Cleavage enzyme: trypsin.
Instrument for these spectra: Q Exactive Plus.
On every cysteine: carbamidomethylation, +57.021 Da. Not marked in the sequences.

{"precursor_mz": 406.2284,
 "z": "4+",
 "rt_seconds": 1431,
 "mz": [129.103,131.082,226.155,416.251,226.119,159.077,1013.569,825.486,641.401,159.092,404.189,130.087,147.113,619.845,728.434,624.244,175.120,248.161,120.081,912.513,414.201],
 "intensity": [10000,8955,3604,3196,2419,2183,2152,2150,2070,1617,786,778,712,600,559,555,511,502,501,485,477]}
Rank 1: SAPKPQTSPSPKPATK 99%
Modifications: none; Chemical formula: C71H120N20O23; Theoretical neutral mass: 1620.8835 Da; Precursor error: +0.6 ppm; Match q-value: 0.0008; Order not shown by the fragments: S1-A2, P3-K4, P5-Q6, P11-K12, P13-A14
Explained peaks:
- y(1)-H2O, 129.103
- y(1)-NH3, 130.087
- a(2), 131.082
- y(1), 147.113
- b(2), 159.077
- internal PQ, 226.119
- internal PK, 226.155
- y(2), 248.161
- internal PQTS, 414.201
- y(4), 416.251
- y(12)++, 619.845
- y(6), 641.401
- y(7), 728.434
- y(8), 825.486
- y(9), 912.513
- y(10), 1013.569